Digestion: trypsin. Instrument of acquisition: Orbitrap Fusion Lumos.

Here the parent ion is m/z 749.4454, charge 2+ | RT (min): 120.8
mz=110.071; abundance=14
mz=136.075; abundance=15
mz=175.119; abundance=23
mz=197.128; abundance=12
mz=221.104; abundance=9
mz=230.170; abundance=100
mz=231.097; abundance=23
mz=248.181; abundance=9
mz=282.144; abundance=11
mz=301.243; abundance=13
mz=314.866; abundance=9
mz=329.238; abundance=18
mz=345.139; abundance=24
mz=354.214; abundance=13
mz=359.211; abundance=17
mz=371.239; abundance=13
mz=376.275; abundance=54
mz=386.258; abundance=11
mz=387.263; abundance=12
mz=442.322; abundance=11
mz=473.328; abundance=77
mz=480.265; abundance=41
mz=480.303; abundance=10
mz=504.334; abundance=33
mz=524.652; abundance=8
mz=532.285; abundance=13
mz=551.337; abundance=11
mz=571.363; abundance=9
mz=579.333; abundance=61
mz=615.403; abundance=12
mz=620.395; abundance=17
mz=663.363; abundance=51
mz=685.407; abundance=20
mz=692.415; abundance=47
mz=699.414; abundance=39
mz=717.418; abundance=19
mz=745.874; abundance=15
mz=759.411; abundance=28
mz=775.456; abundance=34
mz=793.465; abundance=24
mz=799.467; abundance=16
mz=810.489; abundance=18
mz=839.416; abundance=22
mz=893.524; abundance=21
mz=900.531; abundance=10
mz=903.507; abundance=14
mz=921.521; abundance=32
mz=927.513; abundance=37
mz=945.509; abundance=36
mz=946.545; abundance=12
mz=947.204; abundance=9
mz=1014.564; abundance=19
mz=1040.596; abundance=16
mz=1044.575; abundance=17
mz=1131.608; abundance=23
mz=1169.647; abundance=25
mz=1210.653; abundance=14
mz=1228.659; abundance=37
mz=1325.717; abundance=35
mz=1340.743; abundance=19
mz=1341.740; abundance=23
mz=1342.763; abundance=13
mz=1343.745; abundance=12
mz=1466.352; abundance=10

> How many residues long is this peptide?
The peptide has 11 residues.

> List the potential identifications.
(+229.16)-VIELDTNIPVR (99%)

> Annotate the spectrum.
175.119 [y1], 230.170 [cleaved tag], 301.243 [a1], 329.238 [b1], 354.214 [y3-NH3], 371.239 [y3], 442.322 [b2], 571.363 [b3], 699.414 [y6], 799.467 [b5], 1014.564 [b7], 1169.647 [y10]

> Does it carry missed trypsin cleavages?
No, none.

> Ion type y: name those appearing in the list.
y1, y3, y6 and y10.

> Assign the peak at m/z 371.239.
The annotation at m/z 371.239 is y3, which stands for the last 3 residues (PVR), charge 1+.

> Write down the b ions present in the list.
b1, b2, b3, b5 and b7.